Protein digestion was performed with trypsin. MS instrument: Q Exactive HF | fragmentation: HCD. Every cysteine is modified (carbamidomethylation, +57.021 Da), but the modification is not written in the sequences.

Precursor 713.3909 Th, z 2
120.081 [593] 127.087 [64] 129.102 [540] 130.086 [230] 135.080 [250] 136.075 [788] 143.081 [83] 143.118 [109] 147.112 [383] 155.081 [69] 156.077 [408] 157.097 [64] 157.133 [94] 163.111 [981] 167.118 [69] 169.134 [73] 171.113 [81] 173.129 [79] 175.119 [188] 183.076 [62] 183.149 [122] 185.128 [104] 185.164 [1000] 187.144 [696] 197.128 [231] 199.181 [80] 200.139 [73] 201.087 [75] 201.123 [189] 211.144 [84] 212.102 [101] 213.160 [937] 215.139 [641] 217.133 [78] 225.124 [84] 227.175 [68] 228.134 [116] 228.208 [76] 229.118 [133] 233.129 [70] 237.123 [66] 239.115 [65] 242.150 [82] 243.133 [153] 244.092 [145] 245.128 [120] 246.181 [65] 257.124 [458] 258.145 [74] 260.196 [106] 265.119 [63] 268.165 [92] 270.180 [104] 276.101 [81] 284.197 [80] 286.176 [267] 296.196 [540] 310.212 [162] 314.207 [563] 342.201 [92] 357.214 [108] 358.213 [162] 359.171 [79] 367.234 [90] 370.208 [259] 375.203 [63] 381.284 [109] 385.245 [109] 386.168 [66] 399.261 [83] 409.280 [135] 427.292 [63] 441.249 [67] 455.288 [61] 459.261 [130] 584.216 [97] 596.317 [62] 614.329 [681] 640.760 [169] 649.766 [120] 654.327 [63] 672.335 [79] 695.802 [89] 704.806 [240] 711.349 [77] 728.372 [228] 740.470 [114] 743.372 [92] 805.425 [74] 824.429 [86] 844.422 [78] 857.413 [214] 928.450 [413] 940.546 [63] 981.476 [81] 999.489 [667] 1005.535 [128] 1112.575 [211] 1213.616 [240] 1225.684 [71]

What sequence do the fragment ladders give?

At charge 2+, a precursor m/z of 713.3909 gives a neutral mass of 1424.767 Da.

y-ion series, C-terminus onward, starting at 19.018 (water plus a proton):
y1 156.077: +137.059 = H
y2 257.124: +101.047 = T
y3 370.208: +113.084 = L/I
y5 614.329: +244.121 = a gap (could be F + P, or L/I + M, in either order)
y6 728.372: +114.043 = N
y7 857.413: +129.041 = E
y8 928.450: +71.037 = A
y9 999.489: +71.039 = A
y10 1112.575: +113.086 = L/I
y11 1213.616: +101.041 = T
Remainder from the last y ion to MH+: 212.16 = a gap (could be L/I + V, in either order)

Here is the b series, read from the N-terminus and starting from a proton (1.007):
b2 213.160: +212.153 = a gap (could be L/I + V, in either order)
b3 314.207: +101.047 = T
b4 427.292: +113.085 = L/I

Sequence with mass gaps: <gap 212.153>TLAAEN<gap 244.121>LTH. Mass does not tell L from I, so L stands for either.

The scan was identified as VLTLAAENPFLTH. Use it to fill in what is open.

212.153 = VL (calculated 212.152)
244.121 = PF (calculated 244.121)
The peptide's calculated mass is 1424.766 Da.

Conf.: 99%
Labelled peaks: 156.08 is y1, 257.12 is y2, 370.21 is y3, 614.33 is y5, 728.37 is y6, 857.41 is y7, 928.45 is y8, 999.49 is y9, 1112.58 is y10, 1213.62 is y11, 213.16 is b2, 314.21 is b3, 427.29 is b4, 239.12 is y2-H2O, 596.32 is y5-H2O, 711.35 is y6-NH3, 981.48 is y9-H2O, 296.20 is b3-H2O, 409.28 is b4-H2O, 185.16 is a2, 143.08 is internal AA, 157.13 is internal LA-CO, 183.08 is internal AE-H2O, 185.13 is internal LA, 187.14 is internal LT-CO, 197.13 is internal LT-H2O, 201.09 is internal AE, 212.10 is internal NP, 215.14 is internal LT, 217.13 is internal PF-CO, 244.09 is internal EN, 245.13 is internal PF, 268.17 is internal TLA-H2O, 286.18 is internal TLA, 357.21 is internal TLAA, 358.21 is internal PFL, 359.17 is internal NPF, 386.17 is internal AAEN, 399.26 is internal LTLA, 459.26 is internal PFLT, 120.08 is imm. F